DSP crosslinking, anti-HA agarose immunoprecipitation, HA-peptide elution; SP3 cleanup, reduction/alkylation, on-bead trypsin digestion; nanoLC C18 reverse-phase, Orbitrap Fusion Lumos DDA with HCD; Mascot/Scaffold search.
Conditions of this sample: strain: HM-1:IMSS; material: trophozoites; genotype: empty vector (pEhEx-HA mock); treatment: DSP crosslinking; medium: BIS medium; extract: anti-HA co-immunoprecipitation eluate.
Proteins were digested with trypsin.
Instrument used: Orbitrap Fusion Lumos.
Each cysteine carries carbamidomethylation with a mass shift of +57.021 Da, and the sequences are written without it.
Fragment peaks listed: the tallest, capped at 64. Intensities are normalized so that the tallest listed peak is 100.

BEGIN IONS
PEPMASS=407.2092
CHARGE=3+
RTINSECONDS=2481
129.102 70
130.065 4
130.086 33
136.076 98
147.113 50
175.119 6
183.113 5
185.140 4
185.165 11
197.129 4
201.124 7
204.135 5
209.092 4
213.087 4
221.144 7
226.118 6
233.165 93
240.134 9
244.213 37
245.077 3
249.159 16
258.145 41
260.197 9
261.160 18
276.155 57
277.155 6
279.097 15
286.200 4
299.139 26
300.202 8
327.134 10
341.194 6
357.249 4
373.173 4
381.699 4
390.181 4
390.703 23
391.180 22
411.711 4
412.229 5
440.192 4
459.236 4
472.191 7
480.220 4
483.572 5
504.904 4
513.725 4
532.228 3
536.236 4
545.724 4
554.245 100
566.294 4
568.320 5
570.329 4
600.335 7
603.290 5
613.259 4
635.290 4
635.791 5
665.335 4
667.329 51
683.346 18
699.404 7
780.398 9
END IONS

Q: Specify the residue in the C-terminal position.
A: K (lysine).

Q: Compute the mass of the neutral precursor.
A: 1218.606 Da. Working: subtract the proton mass 1.00728 from the m/z, then multiply by 3.

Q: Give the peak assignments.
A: 147.113 -> y1 | 204.135 -> y2 | 341.194 -> y3 | 412.229 -> y4 | 568.320 -> y6 | 683.346 -> y7 | 780.398 -> y8 | 390.703 -> y8++ | 327.134 -> b2 | 129.102 -> y1-H2O | 130.086 -> y1-NH3 | 299.139 -> a2 | 136.076 -> immonium Y

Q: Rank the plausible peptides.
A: YYLPN(+0.98)GVAHGK [99%]